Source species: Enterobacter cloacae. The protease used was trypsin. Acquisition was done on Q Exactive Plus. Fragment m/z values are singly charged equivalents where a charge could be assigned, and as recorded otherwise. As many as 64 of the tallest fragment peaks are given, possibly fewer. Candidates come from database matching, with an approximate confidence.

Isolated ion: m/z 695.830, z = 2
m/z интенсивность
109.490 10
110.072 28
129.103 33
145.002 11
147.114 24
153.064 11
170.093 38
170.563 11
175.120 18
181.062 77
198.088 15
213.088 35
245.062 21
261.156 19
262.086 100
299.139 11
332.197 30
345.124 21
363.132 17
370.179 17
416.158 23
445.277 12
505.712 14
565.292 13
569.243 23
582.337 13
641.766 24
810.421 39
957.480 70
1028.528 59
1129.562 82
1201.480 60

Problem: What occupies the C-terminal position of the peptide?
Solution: Residue: lysine (K).

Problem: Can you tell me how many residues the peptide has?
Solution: 13 residues.

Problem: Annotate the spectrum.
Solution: 110.072 is immonium H, 129.103 is y1-H2O, 147.114 is y1, 198.088 is b2-CH4SO, 245.062 is b2-NH3, 261.156 is y2, 262.086 is b2, 332.197 is y3, 345.124 is b3-H2O, 363.132 is b3, 416.158 is b4-H2O, 445.277 is y4, 565.292 is y11^2, 582.337 is y5, 810.421 is y8, 957.480 is y9, 1028.528 is y10

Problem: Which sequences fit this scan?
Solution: NM(+15.99)TAFGNGHIANK
Reliability: 99%

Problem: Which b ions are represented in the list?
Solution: b2 and b3.

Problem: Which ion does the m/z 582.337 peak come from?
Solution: The ion observed at m/z 582.337 is y5. It represents the last 5 residues (HIANK), charge 1+.